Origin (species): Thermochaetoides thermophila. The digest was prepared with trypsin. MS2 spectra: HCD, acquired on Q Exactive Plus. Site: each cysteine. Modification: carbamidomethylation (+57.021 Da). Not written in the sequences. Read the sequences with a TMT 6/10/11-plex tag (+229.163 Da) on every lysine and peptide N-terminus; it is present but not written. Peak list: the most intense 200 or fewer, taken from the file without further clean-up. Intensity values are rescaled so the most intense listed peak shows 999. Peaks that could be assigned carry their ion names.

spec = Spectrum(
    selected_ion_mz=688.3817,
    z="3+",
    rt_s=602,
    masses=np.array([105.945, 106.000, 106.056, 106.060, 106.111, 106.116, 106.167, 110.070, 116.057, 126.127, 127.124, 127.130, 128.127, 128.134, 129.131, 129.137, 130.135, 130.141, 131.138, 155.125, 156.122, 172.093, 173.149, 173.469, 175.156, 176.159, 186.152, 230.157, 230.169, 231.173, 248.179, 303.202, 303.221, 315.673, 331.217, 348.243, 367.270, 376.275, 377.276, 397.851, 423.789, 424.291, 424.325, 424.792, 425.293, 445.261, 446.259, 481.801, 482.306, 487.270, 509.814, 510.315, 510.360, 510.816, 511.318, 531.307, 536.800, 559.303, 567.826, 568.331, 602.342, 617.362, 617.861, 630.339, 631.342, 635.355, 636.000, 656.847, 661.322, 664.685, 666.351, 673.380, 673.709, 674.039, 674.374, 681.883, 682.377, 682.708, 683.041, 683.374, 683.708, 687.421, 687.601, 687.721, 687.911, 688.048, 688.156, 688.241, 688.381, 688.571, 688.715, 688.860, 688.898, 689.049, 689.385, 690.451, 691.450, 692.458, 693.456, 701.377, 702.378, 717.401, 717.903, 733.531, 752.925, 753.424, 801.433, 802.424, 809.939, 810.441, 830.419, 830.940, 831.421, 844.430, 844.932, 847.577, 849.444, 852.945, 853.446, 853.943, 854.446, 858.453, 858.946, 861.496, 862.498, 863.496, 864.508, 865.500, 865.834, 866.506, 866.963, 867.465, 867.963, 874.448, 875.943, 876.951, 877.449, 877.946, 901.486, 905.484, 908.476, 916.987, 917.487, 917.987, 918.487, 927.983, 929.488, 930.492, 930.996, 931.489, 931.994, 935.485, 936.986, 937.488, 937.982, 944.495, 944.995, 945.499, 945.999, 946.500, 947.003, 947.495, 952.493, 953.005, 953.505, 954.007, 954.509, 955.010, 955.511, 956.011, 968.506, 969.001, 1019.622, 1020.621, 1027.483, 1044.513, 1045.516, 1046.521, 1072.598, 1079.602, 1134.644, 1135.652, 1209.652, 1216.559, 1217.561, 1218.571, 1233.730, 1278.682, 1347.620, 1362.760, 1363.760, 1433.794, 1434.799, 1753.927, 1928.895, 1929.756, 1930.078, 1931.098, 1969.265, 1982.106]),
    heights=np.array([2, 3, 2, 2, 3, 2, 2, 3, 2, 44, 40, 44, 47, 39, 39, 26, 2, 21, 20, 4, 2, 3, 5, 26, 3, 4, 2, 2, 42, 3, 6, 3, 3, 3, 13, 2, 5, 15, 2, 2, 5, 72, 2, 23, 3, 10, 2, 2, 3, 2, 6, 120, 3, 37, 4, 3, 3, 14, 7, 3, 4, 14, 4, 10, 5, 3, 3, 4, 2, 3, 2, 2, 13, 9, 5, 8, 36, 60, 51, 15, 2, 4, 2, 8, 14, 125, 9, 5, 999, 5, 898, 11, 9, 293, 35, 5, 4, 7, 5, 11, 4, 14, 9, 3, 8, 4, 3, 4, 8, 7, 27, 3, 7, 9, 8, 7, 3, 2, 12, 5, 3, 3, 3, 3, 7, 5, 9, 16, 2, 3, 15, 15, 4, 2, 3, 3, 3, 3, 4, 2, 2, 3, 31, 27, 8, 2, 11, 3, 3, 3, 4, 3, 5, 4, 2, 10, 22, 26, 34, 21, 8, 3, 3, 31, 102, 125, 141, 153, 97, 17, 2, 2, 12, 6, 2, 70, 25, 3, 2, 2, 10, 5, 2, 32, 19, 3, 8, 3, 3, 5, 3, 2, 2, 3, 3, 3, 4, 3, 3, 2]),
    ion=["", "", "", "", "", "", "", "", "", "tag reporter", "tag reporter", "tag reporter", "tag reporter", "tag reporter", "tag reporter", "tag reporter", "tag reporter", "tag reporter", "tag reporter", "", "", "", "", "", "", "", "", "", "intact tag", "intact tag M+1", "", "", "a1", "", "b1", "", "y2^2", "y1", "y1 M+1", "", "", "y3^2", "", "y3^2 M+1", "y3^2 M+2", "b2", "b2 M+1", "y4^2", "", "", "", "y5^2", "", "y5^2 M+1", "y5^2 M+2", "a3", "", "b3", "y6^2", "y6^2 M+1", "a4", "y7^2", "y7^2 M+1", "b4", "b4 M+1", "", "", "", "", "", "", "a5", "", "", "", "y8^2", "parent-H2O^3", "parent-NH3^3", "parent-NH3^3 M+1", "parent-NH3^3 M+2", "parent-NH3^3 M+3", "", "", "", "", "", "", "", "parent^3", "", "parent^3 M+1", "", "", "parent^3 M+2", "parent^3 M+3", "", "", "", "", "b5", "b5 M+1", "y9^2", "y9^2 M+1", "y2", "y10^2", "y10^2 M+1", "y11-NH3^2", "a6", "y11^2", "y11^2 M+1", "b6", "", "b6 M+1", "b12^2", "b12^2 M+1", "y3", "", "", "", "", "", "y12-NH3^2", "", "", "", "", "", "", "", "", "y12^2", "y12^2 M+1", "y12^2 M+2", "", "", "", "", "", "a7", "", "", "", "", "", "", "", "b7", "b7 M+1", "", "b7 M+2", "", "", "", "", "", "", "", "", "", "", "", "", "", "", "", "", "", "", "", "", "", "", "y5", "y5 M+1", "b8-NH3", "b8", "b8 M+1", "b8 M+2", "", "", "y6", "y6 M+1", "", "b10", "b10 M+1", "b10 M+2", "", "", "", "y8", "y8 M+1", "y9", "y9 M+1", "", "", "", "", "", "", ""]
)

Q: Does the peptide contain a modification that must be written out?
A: No, nothing to report.

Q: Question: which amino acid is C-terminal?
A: Lysine (K).

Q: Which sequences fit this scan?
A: TNNAAEVDGDNKK - 99%

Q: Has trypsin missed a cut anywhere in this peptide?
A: It contains 1, located after K12.

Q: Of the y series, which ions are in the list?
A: y1, y2, y3, y4, y5, y6, y7, y8, y9, y10, y11 and y12.

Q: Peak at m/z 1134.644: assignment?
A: The ion y6 accounts for m/z 1134.644: the last 6 residues (DGDNKK), charge 1+.

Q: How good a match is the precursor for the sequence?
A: Taking 688.3827 as the calculated m/z, the error equals -1.5 ppm.